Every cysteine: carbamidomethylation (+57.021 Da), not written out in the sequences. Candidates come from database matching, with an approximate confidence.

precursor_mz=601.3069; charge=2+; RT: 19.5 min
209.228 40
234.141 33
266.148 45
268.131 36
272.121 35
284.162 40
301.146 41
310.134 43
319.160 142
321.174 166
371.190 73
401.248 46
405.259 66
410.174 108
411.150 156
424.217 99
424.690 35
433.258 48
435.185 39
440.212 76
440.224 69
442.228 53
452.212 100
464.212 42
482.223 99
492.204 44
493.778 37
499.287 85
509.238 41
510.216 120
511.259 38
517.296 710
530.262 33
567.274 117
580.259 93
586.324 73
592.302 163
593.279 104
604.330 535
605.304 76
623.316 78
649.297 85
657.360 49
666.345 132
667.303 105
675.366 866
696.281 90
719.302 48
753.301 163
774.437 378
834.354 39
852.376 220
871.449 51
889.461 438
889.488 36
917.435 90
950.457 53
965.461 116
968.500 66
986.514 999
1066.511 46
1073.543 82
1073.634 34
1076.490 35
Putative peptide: QSPDVASPVSSK - 0.99
Mods: none | Calculated monoisotopic mass: 1200.5986 Da | Mass error: +0.5 ppm | Share of listed intensity explained: 66% | Bonds covered: 9 of 11 | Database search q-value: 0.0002 | Order not shown by the fragments: P8-V9, S11-K12
Peak assignments: 234.141: y2, 266.148: int SPV-H2O, 284.162: int SPV, 321.174: y3, 371.190: int SPVS, 411.150: b4-NH3, 499.287: y5-H2O, 509.238: b5-H2O, 510.216: b5-NH3, 517.296: y5, 567.274: int PDVASP, 586.324: y6-H2O, 592.302: p-H2O^2+, 604.330: y6, 657.360: y7-H2O, 667.303: b7-H2O, 675.366: y7, 774.437: y8, 871.449: y9-H2O, 889.461: y9, 950.457: b10-H2O, 968.500: y10-H2O, 986.514: y10, 1073.543: y11

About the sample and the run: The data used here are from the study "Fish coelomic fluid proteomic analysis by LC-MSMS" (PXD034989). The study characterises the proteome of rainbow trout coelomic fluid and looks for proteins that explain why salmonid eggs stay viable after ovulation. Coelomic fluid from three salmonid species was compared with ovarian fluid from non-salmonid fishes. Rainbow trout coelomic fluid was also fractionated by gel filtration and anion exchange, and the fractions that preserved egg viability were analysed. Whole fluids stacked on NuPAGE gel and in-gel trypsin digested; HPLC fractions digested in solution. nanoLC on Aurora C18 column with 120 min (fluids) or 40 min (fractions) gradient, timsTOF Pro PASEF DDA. enzyme=trypsin. Acquisition was done on timsTOF Pro.